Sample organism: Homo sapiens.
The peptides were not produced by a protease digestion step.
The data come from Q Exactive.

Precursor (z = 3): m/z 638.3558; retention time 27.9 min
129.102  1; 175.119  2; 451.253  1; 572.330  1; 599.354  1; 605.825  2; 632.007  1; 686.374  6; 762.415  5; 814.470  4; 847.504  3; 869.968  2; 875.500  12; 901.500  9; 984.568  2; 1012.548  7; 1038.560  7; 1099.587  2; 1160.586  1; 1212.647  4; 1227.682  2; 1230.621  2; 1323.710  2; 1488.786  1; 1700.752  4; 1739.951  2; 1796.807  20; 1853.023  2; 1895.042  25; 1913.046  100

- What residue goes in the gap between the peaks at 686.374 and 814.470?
  The distance between the peaks is 128.096, which fits the residue mass of lysine (K), 128.095.

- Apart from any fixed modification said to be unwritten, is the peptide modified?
  No modification to report.

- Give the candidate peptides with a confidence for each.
  ISRIEYIHSKNFIHR, almost certain, 99%

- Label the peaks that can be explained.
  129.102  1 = unknown; 175.119  2 = y1; 451.253  1 = y7^2; 572.330  1 = y4; 599.354  1 = b5; 605.825  2 = unknown; 632.007  1 = unknown; 686.374  6 = y5; 762.415  5 = b6; 814.470  4 = y6; 847.504  3 = a7; 869.968  2 = b14^2; 875.500  12 = b7; 901.500  9 = y7; 984.568  2 = a8; 1012.548  7 = b8; 1038.560  7 = y8; 1099.587  2 = b9; 1160.586  1 = unknown; 1212.647  4 = unknown; 1227.682  2 = b10; 1230.621  2 = unknown; 1323.710  2 = b11-H2O; 1488.786  1 = b12; 1700.752  4 = unknown; 1739.951  2 = unknown; 1796.807  20 = unknown; 1853.023  2 = unknown; 1895.042  25 = unknown; 1913.046  100 = prec

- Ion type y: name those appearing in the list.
  y1, y4, y5, y6, y7 and y8.

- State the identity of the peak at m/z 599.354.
  m/z 599.354 is assigned as b5, that is, the first 5 residues (ISRIE), charge 1+.